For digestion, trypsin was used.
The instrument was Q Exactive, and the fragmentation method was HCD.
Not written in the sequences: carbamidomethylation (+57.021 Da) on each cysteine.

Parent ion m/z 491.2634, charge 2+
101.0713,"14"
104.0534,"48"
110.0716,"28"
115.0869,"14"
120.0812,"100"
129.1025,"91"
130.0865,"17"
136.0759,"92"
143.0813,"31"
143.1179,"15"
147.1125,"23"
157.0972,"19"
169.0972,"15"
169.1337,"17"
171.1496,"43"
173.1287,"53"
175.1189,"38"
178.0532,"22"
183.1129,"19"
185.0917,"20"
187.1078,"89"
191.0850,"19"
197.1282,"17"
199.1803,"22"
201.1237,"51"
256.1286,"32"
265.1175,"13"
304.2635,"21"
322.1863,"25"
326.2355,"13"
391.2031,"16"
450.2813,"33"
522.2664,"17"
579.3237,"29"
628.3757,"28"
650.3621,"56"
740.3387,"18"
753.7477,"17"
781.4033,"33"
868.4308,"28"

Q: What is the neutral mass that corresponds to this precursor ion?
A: The expression (m/z − 1.00728) × 2 evaluates to 980.512 Da.

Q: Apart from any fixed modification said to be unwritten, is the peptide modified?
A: No, none to report.

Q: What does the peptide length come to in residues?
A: Residues: 8.

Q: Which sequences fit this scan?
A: LSMAEFRK
Confidence in the match: 99%

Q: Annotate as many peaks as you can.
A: 104.0534 is immonium M | 120.0812 is immonium F | 129.1025 is y1-H2O | 130.0865 is y1-NH3 | 147.1125 is y1 | 173.1287 is a2 | 183.1129 is b2-H2O | 201.1237 is b2 | 391.2031 is y6(2+) | 450.2813 is y3 | 579.3237 is y4 | 650.3621 is y5 | 781.4033 is y6 | 868.4308 is y7

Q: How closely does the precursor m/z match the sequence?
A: The expected m/z is 491.2629, making the error +0.9 ppm.

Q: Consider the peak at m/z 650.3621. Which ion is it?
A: What appears at m/z 650.3621 is y5, namely the last 5 residues (AEFRK), charge 1+.

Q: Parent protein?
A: Calmodulin (A0A1I8F6Y1), residues 2 to 9; number of other genes with the same peptide: 5.

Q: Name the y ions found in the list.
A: y1, y3, y4, y5, y6 and y7.